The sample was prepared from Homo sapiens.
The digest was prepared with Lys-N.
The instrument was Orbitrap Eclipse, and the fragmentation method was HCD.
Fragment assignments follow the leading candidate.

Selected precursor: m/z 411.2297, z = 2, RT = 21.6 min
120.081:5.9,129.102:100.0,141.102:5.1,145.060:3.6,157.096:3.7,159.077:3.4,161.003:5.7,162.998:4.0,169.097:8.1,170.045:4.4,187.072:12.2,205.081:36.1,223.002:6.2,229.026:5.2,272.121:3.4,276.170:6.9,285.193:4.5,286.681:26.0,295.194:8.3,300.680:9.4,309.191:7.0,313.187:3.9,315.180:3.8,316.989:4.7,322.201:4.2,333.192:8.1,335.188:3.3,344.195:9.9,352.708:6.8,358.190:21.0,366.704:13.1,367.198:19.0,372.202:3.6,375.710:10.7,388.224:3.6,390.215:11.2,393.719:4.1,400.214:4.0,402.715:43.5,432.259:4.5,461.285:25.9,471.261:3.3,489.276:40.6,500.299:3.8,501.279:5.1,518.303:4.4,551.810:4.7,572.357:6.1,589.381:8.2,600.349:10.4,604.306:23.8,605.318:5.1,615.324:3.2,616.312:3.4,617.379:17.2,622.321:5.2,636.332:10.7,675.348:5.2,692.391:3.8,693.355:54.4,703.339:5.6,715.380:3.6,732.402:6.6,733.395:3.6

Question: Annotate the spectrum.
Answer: y2 +DA = 205.08, y6 = 636.33, y7 +G = 693.36, b3 +KGF = 333.19, b4 +K = 461.29, b5 +G = 518.30, b6 +V = 617.38, b6^2 = 309.19, b7 +D = 732.40, b7^2 = 366.70, y2-H2O = 187.07, y7-H2O = 675.35, b2-NH3 = 169.10, b3-H2O = 315.18, b5-H2O = 500.30, b5-NH3 = 501.28, b6-NH3 = 600.35, b6-NH3^2 = 300.68, b7-NH3 = 715.38, b7-NH3^2 = 358.19, a6 = 589.38, prec-NH3^2 = 402.72, internal GV-CO = 129.10, internal GV = 157.10, internal GVD = 272.12, internal FK = 276.17, internal KGV = 285.19, internal GFKG = 390.22, internal FKGV = 432.26, imm F = 120.08

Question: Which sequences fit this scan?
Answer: KGFKGVDA
Confidence in the match: 0.99
Next best: none in contention

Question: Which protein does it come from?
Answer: Myelin basic protein (MBP, P02686), residues 273 to 280.

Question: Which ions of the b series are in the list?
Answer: b3, b4, b5, b6 and b7.

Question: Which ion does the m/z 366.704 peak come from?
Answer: Ion b7^2 is the peak at m/z 366.704: the first 7 residues (KGFKGVD), charge 2+.